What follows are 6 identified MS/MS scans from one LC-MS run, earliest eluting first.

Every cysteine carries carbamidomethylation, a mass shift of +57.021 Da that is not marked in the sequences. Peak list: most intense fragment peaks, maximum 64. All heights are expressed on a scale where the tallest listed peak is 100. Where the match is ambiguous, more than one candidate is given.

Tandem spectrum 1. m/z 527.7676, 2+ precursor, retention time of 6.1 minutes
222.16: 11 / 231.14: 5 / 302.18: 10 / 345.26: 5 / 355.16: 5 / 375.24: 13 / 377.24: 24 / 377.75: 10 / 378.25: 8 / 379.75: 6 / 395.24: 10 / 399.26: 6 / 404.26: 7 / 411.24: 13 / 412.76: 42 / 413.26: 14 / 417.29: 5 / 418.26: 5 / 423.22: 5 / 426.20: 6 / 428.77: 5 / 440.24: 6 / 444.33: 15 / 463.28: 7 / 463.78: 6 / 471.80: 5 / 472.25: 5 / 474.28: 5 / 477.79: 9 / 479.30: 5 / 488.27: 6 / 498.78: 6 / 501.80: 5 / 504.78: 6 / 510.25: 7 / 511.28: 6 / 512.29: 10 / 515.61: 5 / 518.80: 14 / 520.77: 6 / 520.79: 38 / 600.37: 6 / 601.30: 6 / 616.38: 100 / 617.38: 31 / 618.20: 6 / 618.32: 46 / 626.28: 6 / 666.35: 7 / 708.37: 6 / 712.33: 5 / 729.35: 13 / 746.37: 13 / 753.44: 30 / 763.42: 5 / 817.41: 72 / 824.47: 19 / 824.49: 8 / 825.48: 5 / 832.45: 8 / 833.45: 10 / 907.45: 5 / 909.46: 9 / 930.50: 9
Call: TEAHGDVVAR
Probability: 0.99
Theoretical neutral mass: 1053.5203 Da
Identified fragments:
222.16: 11 = ? / 231.14: 5 = b2 / 302.18: 10 = b3 / 345.26: 5 = y3 / 355.16: 5 = ? / 375.24: 13 = ? / 377.24: 24 = y7++ / 377.75: 10 = ? / 378.25: 8 = ? / 379.75: 6 = ? / 395.24: 10 = ? / 399.26: 6 = ? / 404.26: 7 = ? / 411.24: 13 = a4 / 412.76: 42 = y8++ / 413.26: 14 = ? / 417.29: 5 = ? / 418.26: 5 = ? / 423.22: 5 = ? / 426.20: 6 = ? / 428.77: 5 = ? / 440.24: 6 = ? / 444.33: 15 = y4 / 463.28: 7 = ? / 463.78: 6 = ? / 471.80: 5 = ? / 472.25: 5 = ? / 474.28: 5 = ? / 477.79: 9 = ? / 479.30: 5 = ? / 488.27: 6 = ? / 498.78: 6 = ? / 501.80: 5 = ? / 504.78: 6 = ? / 510.25: 7 = ? / 511.28: 6 = ? / 512.29: 10 = ? / 515.61: 5 = ? / 518.80: 14 = p-H2O++ / 520.77: 6 = ? / 520.79: 38 = ? / 600.37: 6 = ? / 601.30: 6 = ? / 616.38: 100 = y6 / 617.38: 31 = y6 isotope / 618.20: 6 = ? / 618.32: 46 = ? / 626.28: 6 = ? / 666.35: 7 = ? / 708.37: 6 = ? / 712.33: 5 = ? / 729.35: 13 = ? / 746.37: 13 = ? / 753.44: 30 = y7 / 763.42: 5 = ? / 817.41: 72 = ? / 824.47: 19 = y8 / 824.49: 8 = ? / 825.48: 5 = ? / 832.45: 8 = ? / 833.45: 10 = ? / 907.45: 5 = ? / 909.46: 9 = ? / 930.50: 9 = ?

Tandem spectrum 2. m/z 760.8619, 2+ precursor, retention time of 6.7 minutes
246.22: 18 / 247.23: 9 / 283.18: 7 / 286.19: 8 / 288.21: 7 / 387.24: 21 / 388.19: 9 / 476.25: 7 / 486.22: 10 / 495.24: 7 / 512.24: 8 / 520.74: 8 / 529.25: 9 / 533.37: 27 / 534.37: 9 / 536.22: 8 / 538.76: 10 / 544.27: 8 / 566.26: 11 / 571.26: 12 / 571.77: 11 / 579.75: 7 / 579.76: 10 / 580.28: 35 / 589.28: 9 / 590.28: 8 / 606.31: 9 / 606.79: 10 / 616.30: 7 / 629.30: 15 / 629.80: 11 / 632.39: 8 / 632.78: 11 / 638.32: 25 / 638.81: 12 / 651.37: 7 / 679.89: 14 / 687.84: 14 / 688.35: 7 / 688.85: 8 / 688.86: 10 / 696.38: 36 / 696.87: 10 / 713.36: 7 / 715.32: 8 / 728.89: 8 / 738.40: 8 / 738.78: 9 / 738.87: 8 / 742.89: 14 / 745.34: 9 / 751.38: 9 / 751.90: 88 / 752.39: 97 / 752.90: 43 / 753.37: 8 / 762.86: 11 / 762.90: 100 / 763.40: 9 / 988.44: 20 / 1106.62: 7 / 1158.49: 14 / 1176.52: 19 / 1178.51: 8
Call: EREEGTGNDSTVVK
Probability: 0.99
Theoretical neutral mass: 1519.7114 Da
Identified fragments:
246.22: 18 = y2 / 247.23: 9 = ? / 283.18: 7 = ? / 286.19: 8 = b2 / 288.21: 7 = ? / 387.24: 21 = a3 / 388.19: 9 = ? / 476.25: 7 = ? / 486.22: 10 = ? / 495.24: 7 = ? / 512.24: 8 = ? / 520.74: 8 = ? / 529.25: 9 = ? / 533.37: 27 = y5 / 534.37: 9 = y5 isotope / 536.22: 8 = ? / 538.76: 10 = ? / 544.27: 8 = b4 / 566.26: 11 = ? / 571.26: 12 = ? / 571.77: 11 = ? / 579.75: 7 = ? / 579.76: 10 = ? / 580.28: 35 = ? / 589.28: 9 = ? / 590.28: 8 = ? / 606.31: 9 = ? / 606.79: 10 = ? / 616.30: 7 = ? / 629.30: 15 = ? / 629.80: 11 = ? / 632.39: 8 = ? / 632.78: 11 = ? / 638.32: 25 = b12++ / 638.81: 12 = ? / 651.37: 7 = ? / 679.89: 14 = ? / 687.84: 14 = ? / 688.35: 7 = ? / 688.85: 8 = ? / 688.86: 10 = ? / 696.38: 36 = y13++ / 696.87: 10 = ? / 713.36: 7 = ? / 715.32: 8 = ? / 728.89: 8 = ? / 738.40: 8 = ? / 738.78: 9 = ? / 738.87: 8 = ? / 742.89: 14 = ? / 745.34: 9 = ? / 751.38: 9 = ? / 751.90: 88 = p-H2O++ / 752.39: 97 = ? / 752.90: 43 = ? / 753.37: 8 = ? / 762.86: 11 = ? / 762.90: 100 = ? / 763.40: 9 = ? / 988.44: 20 = b9 / 1106.62: 7 = y11 / 1158.49: 14 = b11-H2O / 1176.52: 19 = b11 / 1178.51: 8 = ?

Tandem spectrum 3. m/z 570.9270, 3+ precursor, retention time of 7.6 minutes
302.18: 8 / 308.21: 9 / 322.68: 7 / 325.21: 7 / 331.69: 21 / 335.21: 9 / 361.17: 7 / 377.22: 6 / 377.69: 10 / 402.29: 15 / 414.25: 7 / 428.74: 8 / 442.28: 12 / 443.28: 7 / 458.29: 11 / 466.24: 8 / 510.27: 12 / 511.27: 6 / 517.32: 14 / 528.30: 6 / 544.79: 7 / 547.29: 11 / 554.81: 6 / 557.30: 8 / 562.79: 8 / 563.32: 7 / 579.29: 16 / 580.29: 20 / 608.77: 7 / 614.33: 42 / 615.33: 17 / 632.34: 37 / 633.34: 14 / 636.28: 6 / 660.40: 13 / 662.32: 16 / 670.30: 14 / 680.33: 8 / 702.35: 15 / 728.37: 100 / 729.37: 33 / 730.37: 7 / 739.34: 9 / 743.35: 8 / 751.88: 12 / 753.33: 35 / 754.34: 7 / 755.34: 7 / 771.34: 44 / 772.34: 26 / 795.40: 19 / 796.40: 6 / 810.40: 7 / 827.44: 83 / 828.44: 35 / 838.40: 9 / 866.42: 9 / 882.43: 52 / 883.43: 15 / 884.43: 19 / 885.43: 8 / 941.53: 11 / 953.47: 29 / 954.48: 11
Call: AHVSDCTIVNGDHGTK
Probability: 0.90
Theoretical neutral mass: 1709.7791 Da
Identified fragments:
302.18: 8 = ? / 308.21: 9 = b3 / 322.68: 7 = ? / 325.21: 7 = ? / 331.69: 21 = ? / 335.21: 9 = ? / 361.17: 7 = ? / 377.22: 6 = b4-H2O / 377.69: 10 = ? / 402.29: 15 = ? / 414.25: 7 = y8++ / 428.74: 8 = ? / 442.28: 12 = y4 / 443.28: 7 = ? / 458.29: 11 = ? / 466.24: 8 = ? / 510.27: 12 = b5 / 511.27: 6 = ? / 517.32: 14 = ? / 528.30: 6 = ? / 544.79: 7 = ? / 547.29: 11 = ? / 554.81: 6 = ? / 557.30: 8 = y5 / 562.79: 8 = ? / 563.32: 7 = ? / 579.29: 16 = ? / 580.29: 20 = ? / 608.77: 7 = ? / 614.33: 42 = y6 / 615.33: 17 = y6 isotope / 632.34: 37 = ? / 633.34: 14 = ? / 636.28: 6 = ? / 660.40: 13 = ? / 662.32: 16 = ? / 670.30: 14 = b6 / 680.33: 8 = ? / 702.35: 15 = y13++ / 728.37: 100 = y7 / 729.37: 33 = y7 isotope / 730.37: 7 = ? / 739.34: 9 = ? / 743.35: 8 = ? / 751.88: 12 = y14++ / 753.33: 35 = b7-H2O / 754.34: 7 = b7-H2O isotope / 755.34: 7 = ? / 771.34: 44 = b7 / 772.34: 26 = b7 isotope / 795.40: 19 = ? / 796.40: 6 = ? / 810.40: 7 = y8-NH3 / 827.44: 83 = y8 / 828.44: 35 = y8 isotope / 838.40: 9 = ? / 866.42: 9 = b8-H2O / 882.43: 52 = ? / 883.43: 15 = ? / 884.43: 19 = b8 / 885.43: 8 = b8 isotope / 941.53: 11 = ? / 953.47: 29 = ? / 954.48: 11 = ?

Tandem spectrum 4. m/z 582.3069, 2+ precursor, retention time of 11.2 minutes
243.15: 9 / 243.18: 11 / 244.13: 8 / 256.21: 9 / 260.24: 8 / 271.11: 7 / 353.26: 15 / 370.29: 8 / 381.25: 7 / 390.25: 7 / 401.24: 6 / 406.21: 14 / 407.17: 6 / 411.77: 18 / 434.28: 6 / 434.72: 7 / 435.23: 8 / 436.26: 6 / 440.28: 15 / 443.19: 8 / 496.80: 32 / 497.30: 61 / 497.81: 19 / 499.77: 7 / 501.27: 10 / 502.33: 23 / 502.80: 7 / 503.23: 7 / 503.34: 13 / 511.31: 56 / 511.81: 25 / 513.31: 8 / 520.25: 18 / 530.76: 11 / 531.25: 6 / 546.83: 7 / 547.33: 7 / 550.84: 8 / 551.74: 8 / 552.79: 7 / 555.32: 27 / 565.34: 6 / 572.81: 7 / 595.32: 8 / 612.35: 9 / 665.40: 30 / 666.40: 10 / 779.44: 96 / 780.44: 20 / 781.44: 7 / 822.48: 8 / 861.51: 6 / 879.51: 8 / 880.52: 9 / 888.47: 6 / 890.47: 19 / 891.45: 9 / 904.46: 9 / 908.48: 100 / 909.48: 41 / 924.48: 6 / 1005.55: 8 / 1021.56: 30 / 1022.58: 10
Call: AAIENYNQLK
Probability: 0.99
Theoretical neutral mass: 1162.5982 Da
Identified fragments:
243.15: 9 = ? / 243.18: 11 = y2-NH3 / 244.13: 8 = ? / 256.21: 9 = b3 / 260.24: 8 = y2 / 271.11: 7 = ? / 353.26: 15 = ? / 370.29: 8 = y3-H2O / 381.25: 7 = ? / 390.25: 7 = y6++ / 401.24: 6 = ? / 406.21: 14 = ? / 407.17: 6 = ? / 411.77: 18 = ? / 434.28: 6 = ? / 434.72: 7 = ? / 435.23: 8 = ? / 436.26: 6 = ? / 440.28: 15 = ? / 443.19: 8 = ? / 496.80: 32 = ? / 497.30: 61 = ? / 497.81: 19 = ? / 499.77: 7 = ? / 501.27: 10 = ? / 502.33: 23 = y4 / 502.80: 7 = ? / 503.23: 7 = ? / 503.34: 13 = ? / 511.31: 56 = y8++ / 511.81: 25 = ? / 513.31: 8 = ? / 520.25: 18 = ? / 530.76: 11 = ? / 531.25: 6 = ? / 546.83: 7 = y9++ / 547.33: 7 = ? / 550.84: 8 = ? / 551.74: 8 = ? / 552.79: 7 = ? / 555.32: 27 = ? / 565.34: 6 = ? / 572.81: 7 = ? / 595.32: 8 = ? / 612.35: 9 = ? / 665.40: 30 = y5 / 666.40: 10 = y5 isotope / 779.44: 96 = y6 / 780.44: 20 = y6 isotope / 781.44: 7 = ? / 822.48: 8 = ? / 861.51: 6 = ? / 879.51: 8 = ? / 880.52: 9 = ? / 888.47: 6 = ? / 890.47: 19 = y7-H2O / 891.45: 9 = ? / 904.46: 9 = b8 / 908.48: 100 = y7 / 909.48: 41 = y7 isotope / 924.48: 6 = ? / 1005.55: 8 = ? / 1021.56: 30 = y8 / 1022.58: 10 = y8 isotope

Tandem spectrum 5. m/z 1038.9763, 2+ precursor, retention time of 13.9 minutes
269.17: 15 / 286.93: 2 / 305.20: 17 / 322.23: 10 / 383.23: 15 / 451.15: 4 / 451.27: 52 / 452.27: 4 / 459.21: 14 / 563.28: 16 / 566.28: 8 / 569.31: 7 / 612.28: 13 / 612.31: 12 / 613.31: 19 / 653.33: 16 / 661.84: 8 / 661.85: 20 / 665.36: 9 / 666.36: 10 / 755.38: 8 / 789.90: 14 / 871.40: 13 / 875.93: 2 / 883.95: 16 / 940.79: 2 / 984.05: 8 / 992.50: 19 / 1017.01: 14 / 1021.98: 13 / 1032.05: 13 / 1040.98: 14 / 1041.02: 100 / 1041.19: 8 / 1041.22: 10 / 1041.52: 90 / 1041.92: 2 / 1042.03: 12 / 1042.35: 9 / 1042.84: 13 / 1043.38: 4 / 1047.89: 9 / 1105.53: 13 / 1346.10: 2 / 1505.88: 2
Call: ATNPEIEQEERDVDEFR
Probability: 0.90
Theoretical neutral mass: 2075.9396 Da
Identified fragments:
269.17: 15 = b3-H2O / 286.93: 2 = ? / 305.20: 17 = y2-NH3 / 322.23: 10 = y2 / 383.23: 15 = ? / 451.15: 4 = ? / 451.27: 52 = y3 / 452.27: 4 = y3 isotope / 459.21: 14 = ? / 563.28: 16 = ? / 566.28: 8 = y4 / 569.31: 7 = ? / 612.28: 13 = ? / 612.31: 12 = ? / 613.31: 19 = ? / 653.33: 16 = ? / 661.84: 8 = ? / 661.85: 20 = y10++ / 665.36: 9 = y5 / 666.36: 10 = ? / 755.38: 8 = b7 / 789.90: 14 = ? / 871.40: 13 = ? / 875.93: 2 = ? / 883.95: 16 = ? / 940.79: 2 = ? / 984.05: 8 = ? / 992.50: 19 = ? / 1017.01: 14 = ? / 1021.98: 13 = ? / 1032.05: 13 = ? / 1040.98: 14 = ? / 1041.02: 100 = ? / 1041.19: 8 = ? / 1041.22: 10 = ? / 1041.52: 90 = ? / 1041.92: 2 = ? / 1042.03: 12 = ? / 1042.35: 9 = ? / 1042.84: 13 = ? / 1043.38: 4 = ? / 1047.89: 9 = ? / 1105.53: 13 = ? / 1346.10: 2 = ? / 1505.88: 2 = ?

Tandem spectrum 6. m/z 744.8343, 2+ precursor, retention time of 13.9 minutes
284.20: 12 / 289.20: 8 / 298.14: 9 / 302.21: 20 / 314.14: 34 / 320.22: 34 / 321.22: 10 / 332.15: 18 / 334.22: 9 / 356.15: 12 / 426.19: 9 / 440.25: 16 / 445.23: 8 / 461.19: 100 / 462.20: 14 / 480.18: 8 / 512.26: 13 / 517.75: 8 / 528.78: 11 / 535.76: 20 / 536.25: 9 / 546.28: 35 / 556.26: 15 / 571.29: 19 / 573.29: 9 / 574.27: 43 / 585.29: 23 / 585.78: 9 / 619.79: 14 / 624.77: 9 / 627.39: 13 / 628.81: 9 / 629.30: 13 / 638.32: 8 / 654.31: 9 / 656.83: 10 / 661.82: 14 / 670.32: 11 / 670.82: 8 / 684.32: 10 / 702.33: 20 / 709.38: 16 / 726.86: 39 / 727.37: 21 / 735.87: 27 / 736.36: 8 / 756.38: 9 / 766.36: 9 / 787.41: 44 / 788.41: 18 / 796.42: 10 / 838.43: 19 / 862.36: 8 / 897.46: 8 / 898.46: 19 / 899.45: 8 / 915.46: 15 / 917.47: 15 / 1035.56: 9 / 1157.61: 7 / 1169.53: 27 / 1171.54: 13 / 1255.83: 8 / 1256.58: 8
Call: VYGYGEDLMEQGK
Probability: 0.85
Other contenders: other - 0.15
Theoretical neutral mass: 1487.6602 Da
Identified fragments:
284.20: 12 = ? / 289.20: 8 = ? / 298.14: 9 = ? / 302.21: 20 = b3-H2O / 314.14: 34 = y3-H2O / 320.22: 34 = b3 / 321.22: 10 = ? / 332.15: 18 = y3 / 334.22: 9 = ? / 356.15: 12 = ? / 426.19: 9 = ? / 440.25: 16 = ? / 445.23: 8 = ? / 461.19: 100 = y4 / 462.20: 14 = y4 isotope / 480.18: 8 = ? / 512.26: 13 = a5 / 517.75: 8 = ? / 528.78: 11 = ? / 535.76: 20 = ? / 536.25: 9 = ? / 546.28: 35 = ? / 556.26: 15 = ? / 571.29: 19 = ? / 573.29: 9 = ? / 574.27: 43 = y5-H2O / 585.29: 23 = y10++ / 585.78: 9 = ? / 619.79: 14 = ? / 624.77: 9 = ? / 627.39: 13 = ? / 628.81: 9 = ? / 629.30: 13 = ? / 638.32: 8 = ? / 654.31: 9 = ? / 656.83: 10 = ? / 661.82: 14 = ? / 670.32: 11 = ? / 670.82: 8 = ? / 684.32: 10 = ? / 702.33: 20 = ? / 709.38: 16 = ? / 726.86: 39 = ? / 727.37: 21 = ? / 735.87: 27 = p-H2O++ / 736.36: 8 = ? / 756.38: 9 = ? / 766.36: 9 = b7-H2O / 787.41: 44 = ? / 788.41: 18 = ? / 796.42: 10 = ? / 838.43: 19 = ? / 862.36: 8 = ? / 897.46: 8 = b8 / 898.46: 19 = ? / 899.45: 8 = ? / 915.46: 15 = ? / 917.47: 15 = ? / 1035.56: 9 = ? / 1157.61: 7 = b10 / 1169.53: 27 = y10 / 1171.54: 13 = ? / 1255.83: 8 = ? / 1256.58: 8 = ?

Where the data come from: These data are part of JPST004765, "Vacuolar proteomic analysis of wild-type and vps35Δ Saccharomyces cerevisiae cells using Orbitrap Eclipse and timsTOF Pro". The sample was obtained from Saccharomyces cerevisiae. Experimental condition: strain: BY4741; material: isolated vacuoles; genotype: vps35 deletion; time: stationary phase. Enzyme used for proteolysis: trypsin. Fragment m/z values are accurate only to about 0.5.